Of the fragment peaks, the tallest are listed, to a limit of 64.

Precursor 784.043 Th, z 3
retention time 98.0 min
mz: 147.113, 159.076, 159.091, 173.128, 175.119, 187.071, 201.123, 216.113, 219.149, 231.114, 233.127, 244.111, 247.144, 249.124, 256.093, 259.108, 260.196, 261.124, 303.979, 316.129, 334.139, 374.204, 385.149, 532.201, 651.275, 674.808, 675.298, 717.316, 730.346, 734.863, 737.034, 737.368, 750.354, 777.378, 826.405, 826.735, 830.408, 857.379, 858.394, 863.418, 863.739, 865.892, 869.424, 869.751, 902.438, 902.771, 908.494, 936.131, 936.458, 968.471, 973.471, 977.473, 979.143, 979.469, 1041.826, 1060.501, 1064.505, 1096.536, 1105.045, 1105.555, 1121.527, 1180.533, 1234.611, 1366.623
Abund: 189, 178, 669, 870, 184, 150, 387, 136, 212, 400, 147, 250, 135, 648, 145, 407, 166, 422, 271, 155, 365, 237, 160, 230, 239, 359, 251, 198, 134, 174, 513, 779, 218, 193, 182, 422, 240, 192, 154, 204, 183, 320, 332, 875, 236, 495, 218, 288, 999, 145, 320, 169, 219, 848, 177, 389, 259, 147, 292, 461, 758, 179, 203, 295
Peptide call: VFPYIPWGPDVNNTVC[Carbamidomethyl]TNEK
Est. probability: 90%
Modifications: carbamidomethylation on C16
Calculated mass: 2349.1100 Da
Explained intensity: 10%
Bonds covered: 4 of 19
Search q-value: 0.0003
From protein: Mitochondrial Rho GTPase 1 (RHOT1, Q2HJF8)
Location: 348-367
Species: Bos taurus
Observed mass: 2349.107 Da
Peak annotations: 147.113 is y1 +K, 651.275 is y5, 865.892 is y15++, 247.144 is b2 +VF, 857.379 is y15-NH3++, 219.149 is a2, 159.091 is imm(W)
Likely also present: DAFLGSFLYEYSR, charge 2, m/z 784.37; its peaks: 175.119 is y1, 187.071 is b2, 334.139 is b3, 717.316 is y5, 830.408 is y6, 977.473 is y7, 1064.505 is y8, 1121.527 is y9, 1234.611 is y10

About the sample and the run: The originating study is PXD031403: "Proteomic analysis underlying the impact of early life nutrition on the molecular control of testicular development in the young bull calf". The sample analysed here came from Bos taurus. The sample: material: testes parenchyma. The protease here was trypsin. Which instrument and fragmentation? Q Exactive and HCD.